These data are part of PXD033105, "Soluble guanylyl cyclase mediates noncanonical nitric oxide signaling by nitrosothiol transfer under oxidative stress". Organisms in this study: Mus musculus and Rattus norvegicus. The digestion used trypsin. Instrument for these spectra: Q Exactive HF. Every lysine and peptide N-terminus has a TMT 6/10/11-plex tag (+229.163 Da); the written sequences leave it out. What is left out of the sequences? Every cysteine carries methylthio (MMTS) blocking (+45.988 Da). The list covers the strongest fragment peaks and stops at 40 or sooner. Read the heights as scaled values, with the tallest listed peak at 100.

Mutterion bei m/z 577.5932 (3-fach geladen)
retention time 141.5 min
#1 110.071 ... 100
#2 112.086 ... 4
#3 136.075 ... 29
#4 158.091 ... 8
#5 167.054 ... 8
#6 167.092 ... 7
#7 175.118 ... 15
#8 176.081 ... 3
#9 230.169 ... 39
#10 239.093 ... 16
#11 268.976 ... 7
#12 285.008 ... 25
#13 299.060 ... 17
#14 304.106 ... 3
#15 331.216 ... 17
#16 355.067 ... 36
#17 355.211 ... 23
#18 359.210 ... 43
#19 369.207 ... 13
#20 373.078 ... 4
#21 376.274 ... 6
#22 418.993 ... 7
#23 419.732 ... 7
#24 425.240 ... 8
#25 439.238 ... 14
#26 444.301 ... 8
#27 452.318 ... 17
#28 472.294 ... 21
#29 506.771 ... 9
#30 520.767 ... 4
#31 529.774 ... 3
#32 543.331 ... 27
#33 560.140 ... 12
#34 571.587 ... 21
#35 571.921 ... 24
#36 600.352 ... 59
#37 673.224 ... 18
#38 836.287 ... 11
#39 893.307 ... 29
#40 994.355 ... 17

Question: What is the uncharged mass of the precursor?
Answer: By the relation M = (m/z − 1.00728) × 3, M is 1729.758 Da.

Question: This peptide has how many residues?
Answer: The peptide is 13 residues long.

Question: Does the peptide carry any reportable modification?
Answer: Nope.

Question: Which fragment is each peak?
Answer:
175.118,y1 +R
560.140,y4 +SCC
673.224,y5 +L
836.287,y6 +Y
893.307,y7 +G
994.355,y8 +T
359.210,b1 +E
472.294,b2 +L
543.331,b3 +A
600.352,b4 +G
369.207,b5 2+ +H
419.732,b6 2+ +T
529.774,b8 2+ +GY
158.091,y1-NH3
439.238,b7-H2O 2+
520.767,b8-H2O 2+
331.216,a1
444.301,a2
571.587,p-H2O 3+
571.921,p-NH3 3+
110.071,imm. H
112.086,imm. R-NH3
136.075,imm. Y
230.169,intact tag

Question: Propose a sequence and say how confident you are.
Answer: ELAGHTGYLSCCR
Confidence: confident

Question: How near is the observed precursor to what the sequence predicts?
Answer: Calculated m/z 577.5943 implies an error of -1.9 ppm.